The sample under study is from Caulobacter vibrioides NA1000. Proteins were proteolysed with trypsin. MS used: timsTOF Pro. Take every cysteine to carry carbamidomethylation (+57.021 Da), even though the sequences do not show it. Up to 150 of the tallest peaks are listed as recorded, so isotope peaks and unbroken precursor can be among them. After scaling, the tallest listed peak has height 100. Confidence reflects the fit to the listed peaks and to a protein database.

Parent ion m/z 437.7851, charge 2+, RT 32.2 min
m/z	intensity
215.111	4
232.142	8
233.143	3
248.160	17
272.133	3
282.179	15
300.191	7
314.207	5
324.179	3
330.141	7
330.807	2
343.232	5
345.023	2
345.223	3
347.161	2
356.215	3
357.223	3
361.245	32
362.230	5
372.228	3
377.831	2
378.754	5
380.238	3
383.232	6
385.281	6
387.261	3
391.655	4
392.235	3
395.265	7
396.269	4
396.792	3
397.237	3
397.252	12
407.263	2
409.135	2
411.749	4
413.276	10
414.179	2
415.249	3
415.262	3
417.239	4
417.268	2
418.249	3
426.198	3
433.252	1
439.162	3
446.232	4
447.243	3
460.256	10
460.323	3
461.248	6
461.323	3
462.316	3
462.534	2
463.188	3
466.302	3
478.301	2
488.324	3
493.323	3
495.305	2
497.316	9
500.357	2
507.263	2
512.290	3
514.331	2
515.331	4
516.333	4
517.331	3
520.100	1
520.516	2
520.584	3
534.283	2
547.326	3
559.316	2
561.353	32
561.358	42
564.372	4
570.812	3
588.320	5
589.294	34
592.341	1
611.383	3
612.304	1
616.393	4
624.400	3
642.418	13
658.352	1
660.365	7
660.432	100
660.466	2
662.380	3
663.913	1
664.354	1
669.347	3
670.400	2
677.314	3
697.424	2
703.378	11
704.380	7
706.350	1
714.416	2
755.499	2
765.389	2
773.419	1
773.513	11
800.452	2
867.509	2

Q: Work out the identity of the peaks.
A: 248.160 y2 +TK, 361.245 y3 +L, 561.358 y5 +TV, 660.432 y6 +V, 773.513 y7 +L, 387.261 y7^2, 314.207 b3 +TLV, 415.249 b4 +T, 514.331 b5 +V, 343.232 y3-H2O, 642.418 y6-H2O, 755.499 y7-H2O, 397.252 b4-H2O, 282.179 int VTV-H2O, 300.191 int VTV, 413.276 int LVTV

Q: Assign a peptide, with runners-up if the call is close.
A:
* TLVTVLTK | 99%

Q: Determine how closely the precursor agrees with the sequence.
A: m/z calculated: 437.7840. Resulting error: +2.4 ppm.

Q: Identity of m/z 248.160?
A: Identity of m/z 248.160: y2 - the last 2 residues (TK), charge 1+.

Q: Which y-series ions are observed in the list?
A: y2, y3, y5, y6 and y7.